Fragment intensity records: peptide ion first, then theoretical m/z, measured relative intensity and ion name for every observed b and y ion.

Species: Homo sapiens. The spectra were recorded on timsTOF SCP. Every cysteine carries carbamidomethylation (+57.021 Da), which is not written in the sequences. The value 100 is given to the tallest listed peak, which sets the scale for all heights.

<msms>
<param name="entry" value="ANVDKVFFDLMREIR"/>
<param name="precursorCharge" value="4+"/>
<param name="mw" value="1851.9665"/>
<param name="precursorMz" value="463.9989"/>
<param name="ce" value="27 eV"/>
<mzs>285.1557 288.2030 400.1827 409.2393 417.2456 466.7527 540.2869 613.8212 627.3461 663.3553 704.3872 727.4028 817.4713</mzs>
<intensities>15 39 51 55 6 47 51 40 18 100 36 17 32</intensities>
<ion>"b3" "y2" "b4" "y6^2+" "y3" "y7^2+" "y8^2+" "y9^2+" "b6" "y10^2+" "y5" "y11^2+" "y6"</ion>
</msms>

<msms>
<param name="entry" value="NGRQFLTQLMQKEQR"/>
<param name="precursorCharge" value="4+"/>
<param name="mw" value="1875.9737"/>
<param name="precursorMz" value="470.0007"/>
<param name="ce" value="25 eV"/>
<mzs>228.6193 302.1535 303.1775 328.1728 344.6905 410.2107 432.2201 456.2314 466.7527 530.7820 560.3151 581.3058 603.2997 637.8479 688.3737 819.4141 932.4982</mzs>
<intensities>65 67 33 50 44 46 52 60 61 59 35 100 64 27 19 61 43</intensities>
<ion>"b4^2+" "b5^2+" "y2" "b3" "y5^2+" "y6^2+" "y3" "b4" "y7^2+" "y8^2+" "y4" "y9^2+" "b5" "y10^2+" "y5" "y6" "y7"</ion>
</msms>

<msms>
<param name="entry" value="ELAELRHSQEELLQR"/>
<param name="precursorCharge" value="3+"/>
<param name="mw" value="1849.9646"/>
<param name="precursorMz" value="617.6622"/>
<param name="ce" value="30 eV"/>
<mzs>243.1339 416.2616 443.2137 501.7644 529.3456 556.2977 648.3444 658.3882 661.8204 704.8864 718.3624 769.4077 787.4308 804.9263 849.4577 915.4894 936.4897</mzs>
<intensities>62 12 68 58 100 75 65 50 32 9 23 98 21 63 38 45 47</intensities>
<ion>"b2" "y3" "b4" "y8^2+" "y4" "b5" "y10^2+" "y5" "b11^2+" "y11^2+" "b12^2+" "y12^2+" "y6" "y13^2+" "b7" "y7" "b8"</ion>
</msms>

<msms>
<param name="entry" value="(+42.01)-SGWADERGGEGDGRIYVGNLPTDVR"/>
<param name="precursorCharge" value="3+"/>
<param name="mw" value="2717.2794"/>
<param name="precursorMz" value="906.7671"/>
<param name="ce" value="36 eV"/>
<mzs>274.1874 373.1506 389.2143 587.3148 730.4044 844.3584 909.4607 937.9714 1133.5950 1223.0569 1272.5911 1316.5138</mzs>
<intensities>100 94 50 12 12 62 91 90 81 40 44 24</intensities>
<ion>"y2" "b3" "y3" "y5" "y13^2+" "b7" "y17^2+" "y18^2+" "y10" "b23^2+" "b24^2+" "b13"</ion>
</msms>

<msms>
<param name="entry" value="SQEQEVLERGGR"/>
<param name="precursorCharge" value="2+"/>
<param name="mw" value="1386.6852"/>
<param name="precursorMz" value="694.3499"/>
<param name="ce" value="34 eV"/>
<mzs>289.1619 345.1405 445.2630 687.3896 701.3101 786.4581 943.4367 1043.5592</mzs>
<intensities>93 28 100 41 30 13 33 32</intensities>
<ion>"y3" "b3" "y4" "y6" "b6" "y7" "b8" "y9"</ion>
</msms>

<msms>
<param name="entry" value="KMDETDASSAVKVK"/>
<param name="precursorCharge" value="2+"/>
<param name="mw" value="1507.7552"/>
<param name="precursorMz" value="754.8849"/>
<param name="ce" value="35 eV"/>
<mzs>374.2762 375.1697 473.3446 504.2122 605.2599 631.4138 720.2869 789.4828 1005.5575 1135.4935</mzs>
<intensities>29 58 100 46 29 74 38 74 16 55</intensities>
<ion>"y3" "b3" "y4" "b4" "b5" "y6" "b6" "y8" "y10" "b11"</ion>
</msms>

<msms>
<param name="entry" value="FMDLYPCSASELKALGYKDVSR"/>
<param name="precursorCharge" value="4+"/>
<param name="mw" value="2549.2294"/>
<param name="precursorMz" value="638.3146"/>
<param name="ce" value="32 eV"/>
<mzs>262.1510 279.1162 361.2194 394.1431 412.7167 469.2587 476.2463 504.7773 507.2272 568.8248 604.3413 625.3668 670.2905 733.4041 767.4046 768.9227 812.4387 824.4261 892.4540 937.5101 940.9803 1008.5472 1136.6422</mzs>
<intensities>77 51 44 100 15 94 83 43 53 70 19 82 31 32 52 49 44 47 50 25 30 31 34</intensities>
<ion>"y2" "b2" "y3" "b3" "y7^2+" "y8^2+" "y4" "y9^2+" "b4" "y10^2+" "y5" "y11^2+" "b5" "y13^2+" "y6" "y14^2+" "y15^2+" "y7" "y16^2+" "y8" "y17^2+" "y9" "y10"</ion>
</msms>

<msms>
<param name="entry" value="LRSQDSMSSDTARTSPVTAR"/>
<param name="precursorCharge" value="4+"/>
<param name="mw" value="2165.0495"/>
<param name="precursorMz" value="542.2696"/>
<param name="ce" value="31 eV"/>
<mzs>243.1452 270.1924 300.6586 344.1747 347.2037 357.2245 446.2722 453.2109 479.7751 485.2831 530.2989 543.3250 587.8124 600.3100 630.3569 631.3284 674.8444 687.3420 731.4046 740.3646 783.8807 818.3825</mzs>
<intensities>27 17 37 29 29 26 22 31 24 43 25 34 100 41 7 38 55 40 22 40 20 21</intensities>
<ion>"b4^2+" "b2" "b5^2+" "b6^2+" "y3" "b3" "y4" "b8^2+" "y9^2+" "b4" "y10^2+" "y5" "y11^2+" "b5" "y6" "y12^2+" "y13^2+" "b6" "y7" "y14^2+" "y15^2+" "b7"</ion>
</msms>

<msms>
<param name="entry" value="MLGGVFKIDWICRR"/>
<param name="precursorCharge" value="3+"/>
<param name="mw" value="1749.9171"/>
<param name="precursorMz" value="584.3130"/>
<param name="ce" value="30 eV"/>
<mzs>245.1318 302.1533 331.2201 359.1747 395.7107 453.2242 491.2507 509.7662 573.8137 604.3348 647.3479 725.3928 753.9036 790.4141 810.4456 905.4410 1018.5251</mzs>
<intensities>14 13 25 11 34 17 27 17 19 19 11 15 100 14 27 13 7</intensities>
<ion>"b2" "b3" "y2" "b4" "y5^2+" "y6^2+" "y3" "y7^2+" "y8^2+" "y4" "y9^2+" "y11^2+" "y12^2+" "y5" "y13^2+" "y6" "y7"</ion>
</msms>

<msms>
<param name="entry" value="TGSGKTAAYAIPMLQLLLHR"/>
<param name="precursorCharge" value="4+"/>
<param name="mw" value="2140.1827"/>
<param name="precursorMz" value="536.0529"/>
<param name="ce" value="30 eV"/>
<mzs>312.1779 337.6770 390.2480 425.2619 454.7273 512.3102 538.3460 560.8366 651.4301 674.3468 779.4886 837.4101 892.5727 908.4472 1023.6132 1120.6659</mzs>
<intensities>51 62 40 37 72 38 42 66 39 44 100 45 10 31 15 14</intensities>
<ion>"y2" "b8^2+" "y6^2+" "y3" "b10^2+" "y8^2+" "y4" "y9^2+" "y5" "b8" "y6" "b9" "y7" "b10" "y8" "y9"</ion>
</msms>

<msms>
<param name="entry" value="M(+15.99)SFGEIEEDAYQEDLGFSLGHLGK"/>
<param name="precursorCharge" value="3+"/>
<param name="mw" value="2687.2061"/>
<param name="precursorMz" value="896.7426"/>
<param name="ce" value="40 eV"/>
<mzs>235.0747 317.2183 382.1431 439.1646 454.2773 458.2560 511.2987 514.7980 568.2072 572.3115 624.3828 636.8328 681.2913 700.8621 711.4148 782.3937 810.3339 817.9123 875.4258 915.5047 939.3764 939.9471 1004.4683 1028.5887 1125.4404 1143.6157 1154.0424 1227.5767 1272.6583</mzs>
<intensities>95 76 58 36 45 93 37 40 63 34 25 45 100 70 79 40 33 48 37 61 7 42 85 32 43 16 33 28 16</intensities>
<ion>"b2" "y3" "b3" "b4" "y4" "y9^2+" "y5" "y10^2+" "b5" "y11^2+" "y6" "y12^2+" "b6" "y13^2+" "y7" "y14^2+" "b7" "y15^2+" "y16^2+" "y9" "b8" "y17^2+" "y18^2+" "y10" "b10" "y11" "y21^2+" "y22^2+" "y12"</ion>
</msms>

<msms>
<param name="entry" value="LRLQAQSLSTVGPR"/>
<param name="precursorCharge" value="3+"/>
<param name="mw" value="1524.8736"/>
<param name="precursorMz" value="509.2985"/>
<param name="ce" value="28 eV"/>
<mzs>270.1924 272.1717 329.1932 355.7190 383.2765 399.2350 428.2616 455.7771 472.7616 499.2931 511.3351 529.3093 582.3722 599.3511 616.3413 676.3882 710.4308 729.4254 797.4628 816.4574 910.5469 944.5160</mzs>
<intensities>23 45 43 44 24 30 100 33 27 27 75 9 46 26 59 9 19 37 37 38 27 18</intensities>
<ion>"b2" "y2" "y3" "b6^2+" "b3" "b7^2+" "y4" "b8^2+" "y9^2+" "b9^2+" "b4" "y5" "b5" "b11^2+" "y6" "b13^2+" "b6" "y7" "b7" "y8" "b8" "y9"</ion>
</msms>

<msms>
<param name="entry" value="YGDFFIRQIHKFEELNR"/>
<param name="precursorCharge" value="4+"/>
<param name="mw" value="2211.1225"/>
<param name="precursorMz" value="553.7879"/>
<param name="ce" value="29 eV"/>
<mzs>336.1190 402.2459 468.2509 531.2885 536.7803 593.3224 660.3311 735.4022 791.9443 807.3995 899.4410 935.4945</mzs>
<intensities>52 100 49 71 48 58 83 41 28 75 52 21</intensities>
<ion>"b3" "y3" "y7^2+" "y4" "y8^2+" "y9^2+" "y5" "y11^2+" "y12^2+" "y6" "b7" "y7"</ion>
</msms>

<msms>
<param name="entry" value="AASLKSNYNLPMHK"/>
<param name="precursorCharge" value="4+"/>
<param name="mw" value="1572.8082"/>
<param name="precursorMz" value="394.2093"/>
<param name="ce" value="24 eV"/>
<mzs>284.1717 415.2122 512.2650 552.2687 558.3246 625.3490 739.3920 902.4553 1103.5303</mzs>
<intensities>48 57 20 100 71 43 74 80 22</intensities>
<ion>"y2" "y3" "y4" "y9^2+" "b6" "y5" "y6" "y7" "y9"</ion>
</msms>